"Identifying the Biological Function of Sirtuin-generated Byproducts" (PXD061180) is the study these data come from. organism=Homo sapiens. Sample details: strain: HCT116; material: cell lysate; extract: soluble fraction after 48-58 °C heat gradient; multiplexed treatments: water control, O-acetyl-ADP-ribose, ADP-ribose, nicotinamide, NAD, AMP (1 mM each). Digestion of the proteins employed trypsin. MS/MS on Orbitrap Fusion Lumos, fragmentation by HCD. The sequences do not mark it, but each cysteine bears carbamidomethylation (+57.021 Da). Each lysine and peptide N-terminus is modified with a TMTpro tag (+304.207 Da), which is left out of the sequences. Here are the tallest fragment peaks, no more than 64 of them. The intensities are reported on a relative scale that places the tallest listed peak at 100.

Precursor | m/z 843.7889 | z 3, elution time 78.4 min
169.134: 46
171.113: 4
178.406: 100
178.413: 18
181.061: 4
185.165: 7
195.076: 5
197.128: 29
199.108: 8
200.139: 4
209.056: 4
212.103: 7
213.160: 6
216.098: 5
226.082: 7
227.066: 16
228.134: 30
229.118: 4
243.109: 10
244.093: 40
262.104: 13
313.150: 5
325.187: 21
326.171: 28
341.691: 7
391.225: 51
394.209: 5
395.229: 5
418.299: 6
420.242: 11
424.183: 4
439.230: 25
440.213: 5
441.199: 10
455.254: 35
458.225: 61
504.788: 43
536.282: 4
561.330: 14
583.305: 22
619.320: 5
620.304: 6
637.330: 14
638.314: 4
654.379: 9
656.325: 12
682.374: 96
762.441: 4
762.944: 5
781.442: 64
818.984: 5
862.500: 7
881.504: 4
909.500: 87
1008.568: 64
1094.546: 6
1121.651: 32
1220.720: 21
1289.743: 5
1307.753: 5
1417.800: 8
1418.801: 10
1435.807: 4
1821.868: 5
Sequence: DYVVQVIVSQPVQNPTPVEN (99%)
Calculated mass: 2528.3447 Da
Precursor mass error: +0.1 ppm
Cleavages seen: 13 of 19
Protein's organism: Homo sapiens
Explained peaks:
169.134: 46 = internal PV-CO
171.113: 4 = internal PT-CO
178.406: 100 = n/a
178.413: 18 = n/a
181.061: 4 = n/a
185.165: 7 = internal VI-CO
195.076: 5 = n/a
197.128: 29 = internal PV
199.108: 8 = internal PT
200.139: 4 = internal VQ-CO
209.056: 4 = n/a
212.103: 7 = internal NP
213.160: 6 = internal VI
216.098: 5 = internal SQ
226.082: 7 = n/a
227.066: 16 = n/a
228.134: 30 = internal VQ
229.118: 4 = internal VE
243.109: 10 = internal QN
244.093: 40 = y2-H2O
262.104: 13 = y2
313.150: 5 = internal SQP
325.187: 21 = internal QPV
326.171: 28 = internal PVE
341.691: 7 = n/a
391.225: 51 = n/a
394.209: 5 = n/a
395.229: 5 = internal PTPV
418.299: 6 = n/a
420.242: 11 = b1
424.183: 4 = n/a
439.230: 25 = internal PVQN
440.213: 5 = y4-H2O
441.199: 10 = y4-NH3
455.254: 35 = n/a
458.225: 61 = y4
504.788: 43 = n/a
536.282: 4 = internal PVQNP
561.330: 14 = n/a
583.305: 22 = b2
619.320: 5 = n/a
620.304: 6 = n/a
637.330: 14 = internal PVQNPT
638.314: 4 = y6-H2O
654.379: 9 = a3
656.325: 12 = y6
682.374: 96 = b3
762.441: 4 = n/a
762.944: 5 = n/a
781.442: 64 = b4
818.984: 5 = n/a
862.500: 7 = n/a
881.504: 4 = a5
909.500: 87 = b5
1008.568: 64 = b6
1094.546: 6 = y10
1121.651: 32 = b7
1220.720: 21 = b8
1289.743: 5 = b9-H2O
1307.753: 5 = b9
1417.800: 8 = b10-H2O
1418.801: 10 = b10-H2O M+1
1435.807: 4 = b10
1821.868: 5 = n/a